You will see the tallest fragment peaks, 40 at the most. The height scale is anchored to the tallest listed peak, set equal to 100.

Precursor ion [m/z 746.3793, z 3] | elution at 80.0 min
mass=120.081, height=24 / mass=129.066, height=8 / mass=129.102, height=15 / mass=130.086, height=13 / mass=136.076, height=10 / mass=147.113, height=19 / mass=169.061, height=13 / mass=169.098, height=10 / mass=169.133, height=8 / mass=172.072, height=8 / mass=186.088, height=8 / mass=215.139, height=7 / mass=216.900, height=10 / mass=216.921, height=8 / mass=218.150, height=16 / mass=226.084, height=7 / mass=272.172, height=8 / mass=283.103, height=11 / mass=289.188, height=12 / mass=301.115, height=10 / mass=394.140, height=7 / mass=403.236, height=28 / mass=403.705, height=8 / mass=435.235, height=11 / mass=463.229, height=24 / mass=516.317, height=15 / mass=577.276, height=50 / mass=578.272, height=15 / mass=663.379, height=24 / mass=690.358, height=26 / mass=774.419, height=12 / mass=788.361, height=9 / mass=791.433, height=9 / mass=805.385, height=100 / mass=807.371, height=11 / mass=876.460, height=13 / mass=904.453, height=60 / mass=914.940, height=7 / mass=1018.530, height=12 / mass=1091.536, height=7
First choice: [+26.0157]-LGEHNIDVLEGNEQFINAAK (0.90)
Modified residues: an acetaldehyde adduct on the N-terminus
Theoretical neutral mass: 2236.1124 Da
Precursor error: +1.6 ppm
Explained intensity: 79%
Bond coverage: 13 of 19
Protein match: Trypsin (P00761)
Protein's organism: Sus scrofa
Neutral mass: 2236.116 Da
Residues the ladder does not order: L1-H4, L9-E10, G11-E13
Fragment matches:
mass=120.081, height=24 immonium F / mass=129.066, height=8 unassigned / mass=129.102, height=15 y1-H2O / mass=130.086, height=13 y1-NH3 / mass=136.076, height=10 unassigned / mass=147.113, height=19 y1 / mass=169.061, height=13 unassigned / mass=169.098, height=10 unassigned / mass=169.133, height=8 a2 / mass=172.072, height=8 int GN / mass=186.088, height=8 int NA / mass=215.139, height=7 unassigned / mass=216.900, height=10 unassigned / mass=216.921, height=8 unassigned / mass=218.150, height=16 y2 / mass=226.084, height=7 unassigned / mass=272.172, height=8 unassigned / mass=283.103, height=11 int EGN-H2O / mass=289.188, height=12 y3 / mass=301.115, height=10 int EGN / mass=394.140, height=7 unassigned / mass=403.236, height=28 y4 / mass=403.705, height=8 unassigned / mass=435.235, height=11 a4 / mass=463.229, height=24 b4 / mass=516.317, height=15 y5 / mass=577.276, height=50 b5 / mass=578.272, height=15 unassigned / mass=663.379, height=24 y6 / mass=690.358, height=26 b6 / mass=774.419, height=12 y7-NH3 / mass=788.361, height=9 b7-NH3 / mass=791.433, height=9 y7 / mass=805.385, height=100 b7 / mass=807.371, height=11 unassigned / mass=876.460, height=13 a8 / mass=904.453, height=60 b8 / mass=914.940, height=7 unassigned / mass=1018.530, height=12 unassigned / mass=1091.536, height=7 y10

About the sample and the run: The peptides result from digestion with trypsin. Acquisition instrument: Q Exactive HF.